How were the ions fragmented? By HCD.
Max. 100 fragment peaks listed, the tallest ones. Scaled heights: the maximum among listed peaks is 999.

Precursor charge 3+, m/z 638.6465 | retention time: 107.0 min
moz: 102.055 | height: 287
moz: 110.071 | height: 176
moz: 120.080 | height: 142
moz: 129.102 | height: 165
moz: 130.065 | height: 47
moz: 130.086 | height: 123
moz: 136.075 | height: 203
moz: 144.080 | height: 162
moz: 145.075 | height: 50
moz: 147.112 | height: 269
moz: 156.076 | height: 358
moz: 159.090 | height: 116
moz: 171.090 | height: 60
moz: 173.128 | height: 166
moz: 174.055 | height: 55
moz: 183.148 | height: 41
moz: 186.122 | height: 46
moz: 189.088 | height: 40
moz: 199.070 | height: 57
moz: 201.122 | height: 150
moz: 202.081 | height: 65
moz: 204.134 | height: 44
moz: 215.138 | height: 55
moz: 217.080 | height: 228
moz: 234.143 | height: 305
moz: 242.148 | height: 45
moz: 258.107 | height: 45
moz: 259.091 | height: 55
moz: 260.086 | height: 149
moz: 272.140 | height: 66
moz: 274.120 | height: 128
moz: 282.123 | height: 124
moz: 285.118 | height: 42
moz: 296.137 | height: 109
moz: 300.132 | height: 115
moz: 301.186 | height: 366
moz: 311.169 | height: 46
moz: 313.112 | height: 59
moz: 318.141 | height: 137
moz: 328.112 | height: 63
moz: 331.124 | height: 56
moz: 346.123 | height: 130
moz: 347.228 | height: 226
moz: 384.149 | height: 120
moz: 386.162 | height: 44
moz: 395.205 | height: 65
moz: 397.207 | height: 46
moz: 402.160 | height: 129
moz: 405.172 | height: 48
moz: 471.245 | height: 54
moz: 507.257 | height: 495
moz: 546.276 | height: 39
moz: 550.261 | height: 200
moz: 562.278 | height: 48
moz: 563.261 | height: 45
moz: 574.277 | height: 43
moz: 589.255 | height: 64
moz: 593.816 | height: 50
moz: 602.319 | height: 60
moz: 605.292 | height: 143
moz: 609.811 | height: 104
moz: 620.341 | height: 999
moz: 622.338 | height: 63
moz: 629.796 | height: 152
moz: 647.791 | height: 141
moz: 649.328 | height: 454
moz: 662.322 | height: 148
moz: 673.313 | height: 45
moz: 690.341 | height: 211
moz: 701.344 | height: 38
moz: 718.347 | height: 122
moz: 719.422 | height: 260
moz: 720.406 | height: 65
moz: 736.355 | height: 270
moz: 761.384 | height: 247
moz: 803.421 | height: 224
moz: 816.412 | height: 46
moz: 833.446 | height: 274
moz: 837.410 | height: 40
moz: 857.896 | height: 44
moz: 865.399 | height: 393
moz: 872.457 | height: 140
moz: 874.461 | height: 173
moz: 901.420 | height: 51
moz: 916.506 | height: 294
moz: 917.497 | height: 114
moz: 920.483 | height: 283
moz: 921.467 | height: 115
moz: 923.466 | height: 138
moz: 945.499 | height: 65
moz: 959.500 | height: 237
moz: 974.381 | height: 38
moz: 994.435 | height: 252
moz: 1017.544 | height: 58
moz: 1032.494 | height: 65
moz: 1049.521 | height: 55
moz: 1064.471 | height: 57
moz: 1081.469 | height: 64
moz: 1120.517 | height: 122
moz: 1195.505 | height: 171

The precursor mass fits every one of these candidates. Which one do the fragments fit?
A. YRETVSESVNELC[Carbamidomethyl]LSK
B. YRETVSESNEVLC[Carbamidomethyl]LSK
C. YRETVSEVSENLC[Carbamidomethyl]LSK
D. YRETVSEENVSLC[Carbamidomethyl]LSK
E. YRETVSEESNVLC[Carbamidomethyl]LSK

YRETVSEESNVLC[Carbamidomethyl]LSK, listed as E. Matched ions (b and y): 11 for A, 13 for B, 11 for C, 13 for D and 17 for E.

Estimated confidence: 99%
Annotation: imm. E = 102.055 | y1-H2O = 129.102 | y1-NH3 = 130.086 | imm. Y = 136.075 | y1 = 147.112 | int. TV-CO = 173.128 | int. SE-CO = 189.088 | int. SE-H2O = 199.070 | int. TV = 201.122 | int. SN = 202.081 | int. SE = 217.080 | y2 = 234.143 | int. EE = 259.091 | int. LC[Carbamidomethyl] = 274.120 | int. ESN-H2O = 313.112 | int. SEE-H2O = 328.112 | int. ESN = 331.124 | int. SEE = 346.123 | y3 = 347.228 | y4 = 507.257 | b4 = 550.261 | b10-H2O^2 = 589.255 | y5-H2O = 602.319 | y5 = 620.341 | b11^2 = 647.791 | b5 = 649.328 | b6-H2O = 718.347 | y6 = 719.422 | b6 = 736.355 | y7-NH3 = 816.412 | y7 = 833.446 | a7 = 837.410 | b7 = 865.399 | y8 = 920.483 | b8 = 994.435 | y9-NH3 = 1032.494 | y9 = 1049.521 | b9 = 1081.469 | b10 = 1195.505